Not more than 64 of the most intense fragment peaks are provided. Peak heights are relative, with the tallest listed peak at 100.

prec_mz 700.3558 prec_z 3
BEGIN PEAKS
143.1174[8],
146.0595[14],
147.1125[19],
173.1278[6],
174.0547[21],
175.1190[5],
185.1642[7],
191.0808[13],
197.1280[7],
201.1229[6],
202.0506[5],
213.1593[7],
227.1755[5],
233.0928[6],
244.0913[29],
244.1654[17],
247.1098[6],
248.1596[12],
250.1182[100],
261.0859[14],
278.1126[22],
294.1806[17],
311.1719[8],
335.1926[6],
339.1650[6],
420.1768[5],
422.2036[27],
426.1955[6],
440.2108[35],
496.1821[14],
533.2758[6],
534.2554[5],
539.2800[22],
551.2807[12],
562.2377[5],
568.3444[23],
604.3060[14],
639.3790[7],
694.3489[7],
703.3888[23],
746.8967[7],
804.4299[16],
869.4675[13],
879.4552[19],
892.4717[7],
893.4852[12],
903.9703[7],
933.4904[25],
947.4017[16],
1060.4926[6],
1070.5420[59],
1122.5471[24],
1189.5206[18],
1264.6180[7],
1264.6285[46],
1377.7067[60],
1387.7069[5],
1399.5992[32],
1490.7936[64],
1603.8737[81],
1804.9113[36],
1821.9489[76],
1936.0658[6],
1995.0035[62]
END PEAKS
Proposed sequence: NYW[Dioxidation]LLIGHHETPLSASTK
P(correct): 90%
Chemical formula: C95H143N25O29 | Calculated mass: 2098.0484 Da | Matched intensity: 54% | Backbone bonds with an ion: 12 of 17 | From protein: Serine/threonine-protein kinase/endoribonuclease IRE1 (ERN1, O75460) | Position in protein: 357-374
Matched peaks: 147.11 -> y1+ | 248.16 -> y2+ | 335.19 -> y3+ | 703.39 -> y7+ | 933.49 -> y9+ | 1070.54 -> y10+ | 604.31 -> y11++ | 1264.63 -> y12+ | 1377.71 -> y13+ | 1490.79 -> y14+ | 1603.87 -> y15+ | 1821.95 -> y16+ | 278.11 -> b2+ | 496.18 -> b3+ | 1804.91 -> y16-NH3+ | 261.09 -> b2-NH3+ | 250.12 -> a2+ | 694.35 -> p-H2O+++ | 173.13 -> internal LS-CO | 201.12 -> internal LS | 227.18 -> internal LL

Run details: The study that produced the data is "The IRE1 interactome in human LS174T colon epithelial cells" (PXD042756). Derived from Homo sapiens. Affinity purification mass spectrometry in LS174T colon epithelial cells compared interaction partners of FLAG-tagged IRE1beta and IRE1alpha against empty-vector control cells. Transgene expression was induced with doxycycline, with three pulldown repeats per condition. Conditions of this sample: strain: LS174T; material: colon epithelial cell line. Protease used: trypsin. Acquisition instrument: Q Exactive. Fragments with a clear isotope pattern were recalculated as singly charged ions.